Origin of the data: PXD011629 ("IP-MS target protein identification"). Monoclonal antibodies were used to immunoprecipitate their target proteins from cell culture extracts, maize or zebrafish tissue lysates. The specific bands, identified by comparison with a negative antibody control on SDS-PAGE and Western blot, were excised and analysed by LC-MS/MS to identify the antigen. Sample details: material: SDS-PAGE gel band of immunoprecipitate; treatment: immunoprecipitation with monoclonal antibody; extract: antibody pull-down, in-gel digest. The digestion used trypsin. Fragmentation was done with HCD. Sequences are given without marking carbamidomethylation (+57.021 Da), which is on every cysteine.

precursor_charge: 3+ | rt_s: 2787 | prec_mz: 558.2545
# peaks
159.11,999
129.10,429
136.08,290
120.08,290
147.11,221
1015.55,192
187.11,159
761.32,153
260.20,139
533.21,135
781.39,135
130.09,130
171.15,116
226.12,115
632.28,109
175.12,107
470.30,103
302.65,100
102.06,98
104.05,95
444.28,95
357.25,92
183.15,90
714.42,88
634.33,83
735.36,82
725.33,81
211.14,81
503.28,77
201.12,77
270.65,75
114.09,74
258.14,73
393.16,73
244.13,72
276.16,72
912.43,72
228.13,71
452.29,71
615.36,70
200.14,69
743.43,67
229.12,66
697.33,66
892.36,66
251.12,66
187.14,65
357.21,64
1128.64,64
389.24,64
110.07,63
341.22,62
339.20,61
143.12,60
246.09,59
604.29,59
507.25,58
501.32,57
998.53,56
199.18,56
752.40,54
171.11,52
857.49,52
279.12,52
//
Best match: M[+15.9949]DRNVEMFMNIEK, probability 99%
Mods: oxidation on M1
Matched intensity: 35%
Cleavages seen: 9 of 12
Protein: SWI/SNF complex subunit SMARCC1 (SMARCC1, Q92922)
Organism: Homo sapiens
Order not fixed by the main ion series: M1-N4
Fragment assignments: 102.06 = E immonium | 104.05 = M immonium | 120.08 = F immonium | 129.10 = y1-H2O | 130.09 = y1-NH3 | 147.11 = y1 | 258.14 = y2-H2O | 276.16 = y2 | 389.24 = y3 | 393.16 = internal FMN | 503.28 = y4 | 533.21 = b4 | 604.29 = a5 | 632.28 = b5 | 634.33 = y5 | 697.33 = y11-NH3^2 | 761.32 = b6 | 781.39 = y6 | 892.36 = b7 | 912.43 = y7
Likely co-fragmented peptide: SVLDKLSANQQNILK (3+), giving 187.11 = b2 | 260.20 = y2 | 743.43 = b7 | 857.49 = y7 | 1015.55 = y9 | 1128.64 = y10